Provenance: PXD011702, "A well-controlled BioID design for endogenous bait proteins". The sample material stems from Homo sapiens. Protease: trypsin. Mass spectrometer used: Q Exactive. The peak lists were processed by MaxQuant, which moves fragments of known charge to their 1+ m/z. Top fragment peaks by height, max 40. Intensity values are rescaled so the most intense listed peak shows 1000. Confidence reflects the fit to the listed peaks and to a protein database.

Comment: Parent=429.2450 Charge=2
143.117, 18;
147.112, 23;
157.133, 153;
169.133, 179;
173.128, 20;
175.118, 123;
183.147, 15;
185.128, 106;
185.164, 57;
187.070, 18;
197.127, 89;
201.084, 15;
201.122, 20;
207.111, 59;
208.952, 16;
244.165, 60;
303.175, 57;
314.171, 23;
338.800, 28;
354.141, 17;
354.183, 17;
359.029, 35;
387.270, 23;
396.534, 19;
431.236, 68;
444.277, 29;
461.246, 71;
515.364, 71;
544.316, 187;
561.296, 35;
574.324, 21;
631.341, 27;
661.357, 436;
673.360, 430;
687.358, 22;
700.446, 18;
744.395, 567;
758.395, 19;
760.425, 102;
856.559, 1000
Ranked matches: {"IAELQQR": "near certain"}
Formula: C36H64N12O12
Calculated monoisotopic mass: 856.4767 Da
Error: -1.4 ppm
Residues the ladder does not order: none
Fragment annotation:
| m/z | ion |
|---|---|
| 744.395 | y6 |
| 673.360 | y5 |
| 544.316 | y4 |
| 157.133 | a2 |
| 175.118 | y1 |
| 185.128 | b2 |
| 431.236 | y3 |
| 303.175 | y2 |
| 314.171 | b3 |